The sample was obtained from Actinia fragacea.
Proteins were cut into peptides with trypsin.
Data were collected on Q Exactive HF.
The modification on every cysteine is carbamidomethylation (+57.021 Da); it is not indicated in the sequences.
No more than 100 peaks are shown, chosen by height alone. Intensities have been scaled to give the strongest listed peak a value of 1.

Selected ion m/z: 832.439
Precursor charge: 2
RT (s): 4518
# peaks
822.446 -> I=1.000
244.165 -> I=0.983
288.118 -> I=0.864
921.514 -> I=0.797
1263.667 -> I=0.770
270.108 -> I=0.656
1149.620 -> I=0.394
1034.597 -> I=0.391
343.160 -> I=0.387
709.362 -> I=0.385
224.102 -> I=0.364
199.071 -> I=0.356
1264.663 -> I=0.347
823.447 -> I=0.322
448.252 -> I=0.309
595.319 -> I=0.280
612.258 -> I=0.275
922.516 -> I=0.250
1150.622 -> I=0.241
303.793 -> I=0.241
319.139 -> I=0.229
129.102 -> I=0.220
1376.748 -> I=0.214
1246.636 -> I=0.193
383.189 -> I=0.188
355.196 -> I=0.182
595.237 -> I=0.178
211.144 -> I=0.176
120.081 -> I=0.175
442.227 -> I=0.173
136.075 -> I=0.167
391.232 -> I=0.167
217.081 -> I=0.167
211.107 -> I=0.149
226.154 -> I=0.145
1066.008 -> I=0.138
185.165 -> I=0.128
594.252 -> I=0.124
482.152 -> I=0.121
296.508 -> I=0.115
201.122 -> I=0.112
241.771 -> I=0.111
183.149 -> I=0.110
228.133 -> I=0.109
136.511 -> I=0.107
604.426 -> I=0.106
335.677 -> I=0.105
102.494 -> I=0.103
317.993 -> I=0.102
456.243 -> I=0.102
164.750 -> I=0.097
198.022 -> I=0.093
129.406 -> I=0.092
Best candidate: ESALNDLVLNFGFPK
Confidence in the match: almost certain
Formula: C77H118N18O23
Calculated monoisotopic mass: 1662.8617 Da
Share of listed intensity explained: 77%
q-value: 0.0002
Precursor neutral mass: 1662.863 Da
Order taken from the database: E1-S2, P14-K15
Marked peaks: 120.081 -> imm(F), 129.102 -> y1-H2O, 199.071 -> b2-H2O, 217.081 -> b2, 226.154 -> y2-H2O, 228.133 -> int LN, 244.165 -> y2, 270.108 -> b3-H2O, 288.118 -> b3, 319.139 -> int NFG, 343.160 -> int LND, 383.189 -> b4-H2O, 391.232 -> y3, 442.227 -> int NDLV, 448.252 -> y4, 456.243 -> int LNDL, 595.319 -> y5, 612.258 -> b6-H2O, 709.362 -> y6, 822.446 -> y7, 823.447 -> y7 isotope, 921.514 -> y8, 922.516 -> y8 isotope, 1034.597 -> y9, 1149.620 -> y10, 1150.622 -> y10 isotope, 1246.636 -> y11-NH3, 1263.667 -> y11, 1264.663 -> y11 isotope, 1376.748 -> y12